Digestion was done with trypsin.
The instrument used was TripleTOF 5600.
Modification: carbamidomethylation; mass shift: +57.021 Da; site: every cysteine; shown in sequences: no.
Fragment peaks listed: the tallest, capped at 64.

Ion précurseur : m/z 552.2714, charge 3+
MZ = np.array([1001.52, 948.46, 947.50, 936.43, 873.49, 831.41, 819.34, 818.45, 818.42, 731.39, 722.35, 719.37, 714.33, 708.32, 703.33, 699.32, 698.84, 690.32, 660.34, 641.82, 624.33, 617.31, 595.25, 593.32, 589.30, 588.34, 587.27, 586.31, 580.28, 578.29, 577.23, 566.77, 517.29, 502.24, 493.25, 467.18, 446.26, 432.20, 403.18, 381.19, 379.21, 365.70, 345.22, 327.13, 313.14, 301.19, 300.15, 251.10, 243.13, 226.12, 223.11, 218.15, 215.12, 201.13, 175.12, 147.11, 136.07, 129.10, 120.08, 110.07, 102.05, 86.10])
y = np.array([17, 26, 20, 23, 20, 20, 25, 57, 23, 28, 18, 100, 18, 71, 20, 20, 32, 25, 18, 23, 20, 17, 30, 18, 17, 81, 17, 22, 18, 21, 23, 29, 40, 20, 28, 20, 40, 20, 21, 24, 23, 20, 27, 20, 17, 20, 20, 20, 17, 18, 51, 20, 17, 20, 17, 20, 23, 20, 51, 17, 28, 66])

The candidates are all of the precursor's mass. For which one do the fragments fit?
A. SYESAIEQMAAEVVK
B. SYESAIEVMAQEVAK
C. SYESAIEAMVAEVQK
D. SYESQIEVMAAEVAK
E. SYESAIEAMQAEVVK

Option D, SYESQIEVMAAEVAK. Matched b and y fragment ions: 2 for A, 4 for B, 2 for C, 11 for D and 2 for E.

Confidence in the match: 99%
Annotated peaks:
| m/z | ion |
|---|---|
| 719.37 | y7 |
| 588.34 | y6 |
| 708.32 | b6 |
| 86.10 | imm(L/I) |
| 818.45 | y8 |
| 223.11 | a2 |
| 517.29 | y5 |
| 446.26 | y4 |
| 819.34 | b7-H2O |
| 136.07 | imm(Y) |
| 577.23 | b5-H2O |
| 936.43 | b8 |
| 586.31 | y11-NH3^2+ |
| 251.10 | b2 |
| 467.18 | b4 |
| 218.15 | y2 |
| 129.10 | y1-H2O |
| 201.13 | y2-NH3 |
| 300.15 | int. AEV |
| 947.50 | y9 |
| 215.12 | y4-NH3^2+ |